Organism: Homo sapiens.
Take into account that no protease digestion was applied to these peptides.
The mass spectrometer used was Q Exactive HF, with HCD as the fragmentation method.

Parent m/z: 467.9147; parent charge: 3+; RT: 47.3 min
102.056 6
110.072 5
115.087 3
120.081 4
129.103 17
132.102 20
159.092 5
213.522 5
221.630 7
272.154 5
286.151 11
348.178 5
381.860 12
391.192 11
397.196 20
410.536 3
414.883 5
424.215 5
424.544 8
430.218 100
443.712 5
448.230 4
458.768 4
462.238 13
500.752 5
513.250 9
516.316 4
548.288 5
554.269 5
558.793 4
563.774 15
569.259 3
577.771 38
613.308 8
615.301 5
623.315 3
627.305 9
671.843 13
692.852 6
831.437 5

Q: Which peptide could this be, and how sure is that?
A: REREWEREVL
Chance of being right: 99%
Next best: none found

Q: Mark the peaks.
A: 132.102 = y1, 516.316 = y4, 831.437 = y6, 558.793 = y8^2+, 623.315 = y9^2+, 286.151 = b2, 221.630 = b3^2+, 443.712 = b6^2+, 554.269 = b4-NH3, 513.250 = b7-NH3^2+, 577.771 = b8-NH3^2+, 627.305 = b9-NH3^2+, 462.238 = prec-NH3^3+, 102.056 = imm E, 159.092 = imm W

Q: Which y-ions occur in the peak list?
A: y1, y4, y6, y8 and y9.

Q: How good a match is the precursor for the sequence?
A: Calculated m/z: 467.9126; error: +4.4 ppm.